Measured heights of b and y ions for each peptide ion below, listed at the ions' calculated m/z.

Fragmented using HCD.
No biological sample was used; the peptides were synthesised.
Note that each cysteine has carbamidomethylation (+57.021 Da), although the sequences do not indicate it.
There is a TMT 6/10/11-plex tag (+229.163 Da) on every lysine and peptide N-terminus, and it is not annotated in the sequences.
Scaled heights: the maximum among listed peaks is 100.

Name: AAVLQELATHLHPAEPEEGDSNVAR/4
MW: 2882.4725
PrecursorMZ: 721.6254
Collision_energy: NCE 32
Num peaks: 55
175.119 8 y1
246.156 9 y2
301.207 5 b1
345.224 5 y3
372.244 10 b2
459.267 7 y4
471.313 64 b3
505.294 8 b12^3+
537.247 98 y10^2+
537.645 6 b13^3+
546.299 37 y5
561.324 18 b14^3+
584.397 53 b4
601.768 2 y11^2+
604.339 49 b15^3+
632.367 25 b10^2+
636.690 11 b16^3+
661.326 12 y6
679.704 12 b17^3+
681.668 2 y19^3+
685.813 20 y13^2+
688.909 44 b11^2+
712.456 25 b5
718.348 58 y7
722.718 8 b18^3+
724.682 1 y20^3+
741.725 2 b19^3+
754.342 6 y14^2+
757.438 100 b12^2+
780.067 4 b20^3+
805.964 4 b13^2+
810.884 3 y15^2+
841.498 73 b6
847.092 2 b22^3+
847.390 57 y8
879.414 9 y16^2+
906.004 89 b15^2+
929.938 16 y17^2+
954.582 7 b7
965.456 28 y18^2+
976.433 24 y9
1019.052 5 b17^2+
1021.998 14 y19^2+
1025.619 7 b8
1073.486 79 y10
1086.519 13 y20^2+
1126.667 8 b9
1150.549 2 y21^2+
1202.528 12 y11
1263.726 2 b10
1273.566 4 y12
1370.618 23 y13
1376.810 4 b11
1507.677 4 y14
1513.869 1 b12

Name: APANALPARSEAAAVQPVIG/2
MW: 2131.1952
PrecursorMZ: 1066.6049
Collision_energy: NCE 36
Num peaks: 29
189.123 12 y2
288.192 3 y3
301.207 81 b1
385.245 18 y4
398.260 4 b2
469.297 7 b3
513.303 1 y5
583.340 10 b4
654.377 30 b5
689.886 5 b12^2+
725.404 23 b13^2+
760.923 66 b14^2+
767.461 36 b6
810.457 46 b15^2+
874.486 100 b16^2+
923.013 14 b17^2+
935.551 3 b8
972.547 19 b18^2+
1029.089 5 b19^2+
1307.727 3 b11
1365.749 10 y14
1449.801 2 b13
1478.833 2 y15
1520.838 5 b14
1549.870 2 y16
1619.907 8 b15
1663.913 1 y17
1747.965 9 b16
1832.002 10 y19

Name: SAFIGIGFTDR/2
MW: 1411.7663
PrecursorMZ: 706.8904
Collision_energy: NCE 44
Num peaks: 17
175.119 100 y1
290.146 9 y2
317.202 36 b1
388.239 53 b2
391.194 5 y3
535.308 64 b3
538.262 3 y4
595.283 9 y5
648.392 19 b4
705.413 54 b5
708.367 3 y6
765.389 13 y7
818.497 7 b6
875.519 15 b7
878.473 6 y8
1025.542 6 y9
1096.579 6 y10

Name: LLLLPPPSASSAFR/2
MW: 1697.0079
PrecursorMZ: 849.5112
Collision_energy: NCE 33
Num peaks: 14
175.119 4 y1
343.254 27 b1
456.338 39 b2
460.235 3 y9^2+
508.762 4 y10^2+
569.422 74 b3
682.506 75 b4
779.559 2 b5
822.410 3 y8
919.463 10 y9
1016.516 100 y10
1129.600 16 y11
1242.684 11 y12
1355.768 9 y13

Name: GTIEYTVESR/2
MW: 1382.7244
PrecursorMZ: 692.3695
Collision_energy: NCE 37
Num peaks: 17
175.119 41 y1
262.151 100 y2
287.192 12 b1
388.239 22 b2
391.194 5 y3
490.262 5 y4
501.323 21 b3
591.310 7 y5
630.366 64 b4
754.373 25 y6
793.429 35 b5
883.416 13 y7
894.477 44 b6
993.545 16 b7
996.500 12 y8
1097.547 8 y9
1122.588 24 b8

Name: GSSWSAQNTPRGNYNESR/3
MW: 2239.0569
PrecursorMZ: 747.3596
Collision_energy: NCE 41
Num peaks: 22
175.119 53 y1
262.151 100 y2
287.192 12 b1
374.224 13 b2
391.194 5 y3
461.256 33 b3
505.237 8 y4
546.763 11 y9^2+
647.335 27 b4
668.300 12 y5
701.357 6 b11^2+
734.367 46 b5
786.889 12 b13^2+
797.372 9 y14^2+
805.404 29 b6
839.364 33 y7
925.443 10 b15^2+
933.463 19 b7
933.927 7 y16^2+
1033.480 17 b17^2+
1047.506 10 b8
1148.553 6 b9